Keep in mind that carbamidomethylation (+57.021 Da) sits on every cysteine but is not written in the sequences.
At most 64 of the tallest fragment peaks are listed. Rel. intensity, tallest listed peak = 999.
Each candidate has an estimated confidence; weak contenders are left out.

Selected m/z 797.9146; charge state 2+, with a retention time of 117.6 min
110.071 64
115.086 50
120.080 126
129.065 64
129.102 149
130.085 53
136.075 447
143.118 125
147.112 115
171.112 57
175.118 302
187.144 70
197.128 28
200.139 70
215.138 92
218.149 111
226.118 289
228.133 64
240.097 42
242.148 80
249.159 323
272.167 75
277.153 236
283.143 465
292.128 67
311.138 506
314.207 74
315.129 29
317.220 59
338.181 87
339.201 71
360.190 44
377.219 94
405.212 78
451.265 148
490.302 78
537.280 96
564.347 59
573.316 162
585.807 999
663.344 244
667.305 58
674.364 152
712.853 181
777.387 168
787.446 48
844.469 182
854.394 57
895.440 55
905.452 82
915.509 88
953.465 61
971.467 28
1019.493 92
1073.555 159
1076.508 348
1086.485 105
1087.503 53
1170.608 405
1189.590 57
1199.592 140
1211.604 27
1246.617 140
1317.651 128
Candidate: YFIPPSSGGSGGGIVAK selected as M+1 (medium)
Marked peaks:
585.81 → y14²⁺
311.14 → b2
283.14 → a2
136.08 → immonium Y
1170.61 → y14
1073.56 → y13
129.10 → y1-H2O
120.08 → immonium F
147.11 → y1
218.15 → y2
537.28 → y13²⁺
200.14 → y2-H2O
228.13 → int GGI
317.22 → y3
130.09 → y1-NH3

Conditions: Sample details: organism: cyanobacterial consortium (Candidatus Phormidium alkaliphilum with heterotrophic bacteria); material: cell pellet; treatment: 13C-bicarbonate (2% 13C); setting: stirred photobioreactor, 16:8 h light:dark. Proteins were cut into peptides with trypsin. Instrument: Q Exactive (fragmentation by HCD).